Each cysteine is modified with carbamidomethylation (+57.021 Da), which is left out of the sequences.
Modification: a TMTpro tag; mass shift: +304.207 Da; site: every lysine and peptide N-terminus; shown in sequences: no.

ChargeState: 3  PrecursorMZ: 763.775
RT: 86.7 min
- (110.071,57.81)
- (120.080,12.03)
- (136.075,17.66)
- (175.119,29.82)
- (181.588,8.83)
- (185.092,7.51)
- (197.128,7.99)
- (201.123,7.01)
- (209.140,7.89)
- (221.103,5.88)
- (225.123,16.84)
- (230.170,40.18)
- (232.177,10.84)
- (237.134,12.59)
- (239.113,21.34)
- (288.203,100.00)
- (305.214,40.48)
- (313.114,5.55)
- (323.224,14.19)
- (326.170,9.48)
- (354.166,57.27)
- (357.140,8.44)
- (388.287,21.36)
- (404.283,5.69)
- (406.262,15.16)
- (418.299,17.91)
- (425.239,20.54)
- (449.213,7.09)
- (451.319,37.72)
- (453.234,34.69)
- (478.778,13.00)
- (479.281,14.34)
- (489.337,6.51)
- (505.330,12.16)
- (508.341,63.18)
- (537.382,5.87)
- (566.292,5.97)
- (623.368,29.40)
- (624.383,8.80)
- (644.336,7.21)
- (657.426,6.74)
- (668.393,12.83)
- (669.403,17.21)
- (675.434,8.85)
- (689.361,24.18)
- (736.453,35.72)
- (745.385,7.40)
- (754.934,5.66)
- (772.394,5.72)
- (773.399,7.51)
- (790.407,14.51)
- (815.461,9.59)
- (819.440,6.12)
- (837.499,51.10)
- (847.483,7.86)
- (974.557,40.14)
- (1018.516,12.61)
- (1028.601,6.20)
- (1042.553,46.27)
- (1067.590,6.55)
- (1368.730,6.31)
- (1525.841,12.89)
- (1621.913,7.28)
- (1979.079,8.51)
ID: TVYFKPSLTPSGDLR (99%)
Elemental formula: C93[13C]14H171N21[15N]4O29
Monoisotopic mass: 2288.3026 Da
Intensity explained: 28%
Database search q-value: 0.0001
From protein: Nuclear pore complex protein Nup153 (Nup153, E9Q3G8)
Location: 381-395
Protein's organism: Mus musculus
Measured neutral mass: 2288.303 Da
What each peak is:
288.203	y2
1042.553	y10
305.214	intact tag
175.119	y1
136.075	imm Y
406.262	b1
668.393	b3
505.330	b2
120.080	imm F
815.461	b4
624.383	b5++
357.140	internal PSGD
745.385	y7
1621.913	y12
644.336	y6

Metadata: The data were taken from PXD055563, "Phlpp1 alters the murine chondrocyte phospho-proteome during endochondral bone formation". Sample species: Mus musculus. Sample details: material: chondrocytes; extract: total protein (unenriched); fraction: 08. The digestion used trypsin. Acquisition instrument: Orbitrap Fusion Lumos.